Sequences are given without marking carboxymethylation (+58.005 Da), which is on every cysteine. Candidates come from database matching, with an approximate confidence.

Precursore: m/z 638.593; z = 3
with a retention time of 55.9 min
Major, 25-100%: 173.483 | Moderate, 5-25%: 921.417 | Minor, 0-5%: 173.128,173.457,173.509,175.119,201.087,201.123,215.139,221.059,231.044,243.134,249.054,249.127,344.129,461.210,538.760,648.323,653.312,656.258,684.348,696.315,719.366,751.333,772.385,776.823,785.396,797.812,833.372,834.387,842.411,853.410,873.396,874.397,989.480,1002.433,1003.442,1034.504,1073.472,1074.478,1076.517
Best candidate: CSLCGEESFGTGSDHLR (90%)
Modified residues: only the fixed ones
Elemental formula: C76H116N22O32S2
Calculated monoisotopic mass: 1912.7567 Da
Share of listed intensity explained: 13%
Bond coverage: 9 of 16
Order not shown by the fragments: C1-S2, G5-E7, G12-L16
Fragment ions:
175.119,y1
221.059,a2
231.044,b2-H2O
249.054,b2
344.129,b3-H2O
538.760,y10 2+
684.348,y6
696.315,y13 2+
776.823,y14 2+
785.396,y7
833.372,y15 2+
842.411,y8
989.480,y9
1076.517,y10

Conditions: Organism: Sus scrofa. Sample details: material: small intestinal submucosa; treatment: decellularized (commercial). Cleavage enzyme: trypsin. Measurements were performed with Orbitrap Fusion as the instrument.